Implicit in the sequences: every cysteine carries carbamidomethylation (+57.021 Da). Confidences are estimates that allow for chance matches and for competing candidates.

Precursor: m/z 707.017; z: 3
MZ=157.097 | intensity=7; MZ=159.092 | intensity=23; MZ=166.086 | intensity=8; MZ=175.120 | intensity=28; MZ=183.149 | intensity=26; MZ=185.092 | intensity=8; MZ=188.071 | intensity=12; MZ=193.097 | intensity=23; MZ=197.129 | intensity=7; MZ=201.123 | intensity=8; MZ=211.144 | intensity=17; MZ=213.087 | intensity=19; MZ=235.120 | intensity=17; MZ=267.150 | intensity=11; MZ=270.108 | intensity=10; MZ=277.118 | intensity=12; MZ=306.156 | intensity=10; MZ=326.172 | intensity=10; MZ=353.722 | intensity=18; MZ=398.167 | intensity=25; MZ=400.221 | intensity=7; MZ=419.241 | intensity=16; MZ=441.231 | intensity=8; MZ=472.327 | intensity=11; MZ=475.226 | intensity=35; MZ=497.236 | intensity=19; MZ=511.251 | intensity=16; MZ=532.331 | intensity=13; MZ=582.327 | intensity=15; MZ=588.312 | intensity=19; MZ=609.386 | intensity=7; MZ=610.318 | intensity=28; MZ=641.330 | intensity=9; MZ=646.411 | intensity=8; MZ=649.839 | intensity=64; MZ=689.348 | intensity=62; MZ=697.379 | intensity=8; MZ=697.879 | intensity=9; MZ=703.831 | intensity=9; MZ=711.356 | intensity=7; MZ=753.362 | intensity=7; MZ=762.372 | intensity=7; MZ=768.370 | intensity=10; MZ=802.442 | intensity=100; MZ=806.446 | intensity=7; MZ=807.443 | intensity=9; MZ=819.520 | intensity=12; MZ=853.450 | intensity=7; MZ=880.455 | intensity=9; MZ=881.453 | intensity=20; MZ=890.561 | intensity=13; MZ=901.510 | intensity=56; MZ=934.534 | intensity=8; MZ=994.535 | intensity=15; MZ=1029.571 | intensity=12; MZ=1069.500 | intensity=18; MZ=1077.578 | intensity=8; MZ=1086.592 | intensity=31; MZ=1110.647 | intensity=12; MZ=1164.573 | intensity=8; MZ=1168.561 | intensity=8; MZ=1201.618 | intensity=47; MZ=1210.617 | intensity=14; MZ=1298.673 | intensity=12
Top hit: (carb)-ERSYELPDGQVITIGNER - almost certain, 99%
Modified residues: carbamylation on the N-terminus
Calculated monoisotopic mass: 2118.0342 Da
Bonds covered: 9 of 17
Protein match: Beta-actin-like protein 2 (ACTBL2, Q562R1)
Position in protein: 238-255
Order not shown by the fragments: E1-L6, I12-T13, G15-E17
Peaks accounted for:
| m/z | ion |
|---|---|
| 175.120 | y1 |
| 183.149 | int(LP-CO) |
| 185.092 | int(PD-CO) |
| 211.144 | int(LP) |
| 213.087 | int(PD) |
| 270.108 | int(PDG) |
| 326.172 | int(LPD) |
| 398.167 | int(PDGQ) |
| 475.226 | y4 |
| 497.236 | int(PDGQV) |
| 588.312 | y5 |
| 610.318 | int(PDGQVI) |
| 641.330 | y12-NH3++ |
| 649.839 | y12++ |
| 697.379 | y13-H2O++ |
| 697.879 | y13-H2O++ isotope |
| 802.442 | y7 |
| 901.510 | y8 |
| 1029.571 | y9 |
| 1086.592 | y10 |
| 1201.618 | y11 |
| 1298.673 | y12 |

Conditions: Source species: Homo sapiens. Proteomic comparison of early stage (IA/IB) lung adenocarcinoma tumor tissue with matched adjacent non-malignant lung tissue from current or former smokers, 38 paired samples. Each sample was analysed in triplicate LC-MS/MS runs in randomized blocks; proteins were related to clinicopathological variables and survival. Sample conditions: material: lung tissue; clinical group: lung adenocarcinoma tumor; method: nanoLC-MS/MS, Q Exactive Plus, data-dependent, label-free. Fragmentation used: HCD.